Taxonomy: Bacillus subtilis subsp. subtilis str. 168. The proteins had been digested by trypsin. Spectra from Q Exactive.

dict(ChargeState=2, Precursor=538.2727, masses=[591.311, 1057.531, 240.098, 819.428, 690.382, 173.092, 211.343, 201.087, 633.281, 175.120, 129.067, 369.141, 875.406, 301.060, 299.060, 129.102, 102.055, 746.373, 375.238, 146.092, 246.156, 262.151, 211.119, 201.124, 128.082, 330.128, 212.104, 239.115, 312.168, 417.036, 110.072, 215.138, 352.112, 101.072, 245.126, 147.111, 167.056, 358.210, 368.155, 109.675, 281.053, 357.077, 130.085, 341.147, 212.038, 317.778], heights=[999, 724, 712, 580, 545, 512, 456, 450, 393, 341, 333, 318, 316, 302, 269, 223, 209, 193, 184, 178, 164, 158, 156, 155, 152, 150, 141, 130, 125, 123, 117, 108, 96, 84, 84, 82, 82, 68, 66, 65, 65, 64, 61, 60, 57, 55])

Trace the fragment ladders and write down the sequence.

The neutral mass is 1074.531 Da for the 2+ precursor at m/z 538.2727.

y series, read from the C-terminus, starting from water plus a proton (19.018):
y1 175.120: +156.102 = R
y2 262.151: +87.031 = S
y3 375.238: +113.087 = L/I
y5 591.311: +216.073 = a gap consistent with D + T, or E + S
y6 690.382: +99.071 = V
y7 819.428: +129.046 = E
Last y -> MH+ (whole peptide): 256.11 = a gap consistent with Q + Q

Putting the steps together: (256.11 Da)EV(216.073 Da)LSR. This is not a full sequence. Mass does not tell L from I, so L stands for either.

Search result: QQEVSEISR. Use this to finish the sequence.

Gap 256.11 -> QQ (256.117)
Gap 216.073 -> SE (216.075)
Total: 1074.531 Da calculated, 1074.531 Da from the precursor.

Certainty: very high, 99%
Fragment annotation: y(5) (591.311), b(2)-NH3 (240.098), y(7) (819.428), y(6) (690.382), y(1) (175.120), b(3)-NH3 (369.141), imm. E (102.055), y(3) (375.238), y(2) (262.151), b(2)-H2O (239.115), a(1) (101.072), y(2)-NH3 (245.126), y(3)-NH3 (358.210), b(3)-H2O (368.155)